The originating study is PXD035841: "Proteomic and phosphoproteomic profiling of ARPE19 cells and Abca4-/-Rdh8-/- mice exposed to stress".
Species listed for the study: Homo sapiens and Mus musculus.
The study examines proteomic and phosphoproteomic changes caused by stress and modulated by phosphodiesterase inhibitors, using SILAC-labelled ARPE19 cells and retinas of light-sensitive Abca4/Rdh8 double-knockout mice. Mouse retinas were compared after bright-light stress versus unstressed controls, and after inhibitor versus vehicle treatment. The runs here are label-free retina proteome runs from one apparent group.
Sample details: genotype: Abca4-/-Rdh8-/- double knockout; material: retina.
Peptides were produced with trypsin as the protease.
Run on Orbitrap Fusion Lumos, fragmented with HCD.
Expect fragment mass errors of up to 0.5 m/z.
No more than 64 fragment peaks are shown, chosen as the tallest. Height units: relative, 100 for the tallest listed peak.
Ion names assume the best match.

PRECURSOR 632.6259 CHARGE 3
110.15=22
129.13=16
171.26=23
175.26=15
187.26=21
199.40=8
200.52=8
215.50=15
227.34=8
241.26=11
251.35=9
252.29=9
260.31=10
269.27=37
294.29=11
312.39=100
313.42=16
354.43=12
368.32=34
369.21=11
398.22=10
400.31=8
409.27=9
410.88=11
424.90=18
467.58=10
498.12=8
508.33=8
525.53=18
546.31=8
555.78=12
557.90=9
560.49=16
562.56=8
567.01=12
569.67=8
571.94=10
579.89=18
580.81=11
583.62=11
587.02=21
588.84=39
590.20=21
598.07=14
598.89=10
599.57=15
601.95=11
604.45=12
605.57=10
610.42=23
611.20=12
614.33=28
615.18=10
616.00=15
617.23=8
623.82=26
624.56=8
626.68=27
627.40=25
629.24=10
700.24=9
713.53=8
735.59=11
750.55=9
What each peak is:
* 175.26 = y1
* 312.39 = y2
* 700.24 = y5
* 269.27 = b2
* 398.22 = b3
* 368.32 = b6^2
* 424.90 = b7^2
* 241.26 = a2
* 294.29 = y2-18 or y4^2
* 735.59 = b12^2 or b6
* 110.15 = imm(H)
Peptide candidates: {"MHESLHLFNSIC(cam)N(deam)HR": "good, 95%"}
Calculated monoisotopic mass: 1894.8567 Da | Precursor mass error: -0.4 ppm | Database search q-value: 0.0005